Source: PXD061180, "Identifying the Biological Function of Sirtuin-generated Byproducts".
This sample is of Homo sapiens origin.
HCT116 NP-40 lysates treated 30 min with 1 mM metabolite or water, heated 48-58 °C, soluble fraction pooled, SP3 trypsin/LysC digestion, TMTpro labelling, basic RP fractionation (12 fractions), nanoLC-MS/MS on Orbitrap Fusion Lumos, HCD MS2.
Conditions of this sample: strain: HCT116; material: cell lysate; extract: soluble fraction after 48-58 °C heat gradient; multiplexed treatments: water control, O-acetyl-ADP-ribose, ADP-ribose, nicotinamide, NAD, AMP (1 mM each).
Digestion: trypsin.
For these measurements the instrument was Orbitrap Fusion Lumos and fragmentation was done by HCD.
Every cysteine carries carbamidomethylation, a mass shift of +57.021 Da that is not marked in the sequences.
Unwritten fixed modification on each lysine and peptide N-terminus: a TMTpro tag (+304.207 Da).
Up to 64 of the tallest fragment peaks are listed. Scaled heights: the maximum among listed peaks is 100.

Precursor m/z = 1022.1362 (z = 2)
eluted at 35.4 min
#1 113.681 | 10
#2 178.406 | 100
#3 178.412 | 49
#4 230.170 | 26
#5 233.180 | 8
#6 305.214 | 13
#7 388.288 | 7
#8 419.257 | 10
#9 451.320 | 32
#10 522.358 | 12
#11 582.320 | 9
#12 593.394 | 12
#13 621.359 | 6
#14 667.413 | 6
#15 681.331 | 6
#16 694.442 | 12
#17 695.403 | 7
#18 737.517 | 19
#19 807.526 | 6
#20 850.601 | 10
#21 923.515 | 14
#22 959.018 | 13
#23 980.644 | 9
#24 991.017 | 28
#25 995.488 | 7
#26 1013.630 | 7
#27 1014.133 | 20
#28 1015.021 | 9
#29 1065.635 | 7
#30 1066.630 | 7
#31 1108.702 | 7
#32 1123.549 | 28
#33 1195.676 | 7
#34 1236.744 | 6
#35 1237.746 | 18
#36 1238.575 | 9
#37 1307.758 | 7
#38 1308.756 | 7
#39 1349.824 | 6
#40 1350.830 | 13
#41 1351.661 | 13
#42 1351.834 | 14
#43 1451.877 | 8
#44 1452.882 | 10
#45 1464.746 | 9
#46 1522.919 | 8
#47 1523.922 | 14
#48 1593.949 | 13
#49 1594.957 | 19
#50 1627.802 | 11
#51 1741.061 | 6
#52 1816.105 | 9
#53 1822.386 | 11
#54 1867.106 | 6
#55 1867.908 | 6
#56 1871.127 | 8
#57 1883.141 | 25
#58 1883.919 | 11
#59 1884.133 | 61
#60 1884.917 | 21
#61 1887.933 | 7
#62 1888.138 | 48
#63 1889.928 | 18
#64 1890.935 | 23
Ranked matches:
  KIEQELTAAK	0.90
Modified residues: only the fixed ones; Chemical formula: C73[13C]21H162N16[15N]6O26; Error: +1.0 ppm; Bonds covered: 7 of 9; Protein match: Charged multivesicular body protein 4b (CHMP4B, Q9H444); Residues: 46-55; Organism: Homo sapiens; Precursor neutral mass: 2042.258 Da; Residues the ladder does not order: E3-E5
Explained peaks: y1+ at 451.320, b1+ at 737.517, cleaved tag at 305.214, y3+ at 593.394, y2+ at 522.358, y4+ at 694.442, b2+ at 850.601, precursor-NH3++ at 1013.630, b5+ at 1236.744, b6+ at 1349.824, y5+ at 807.526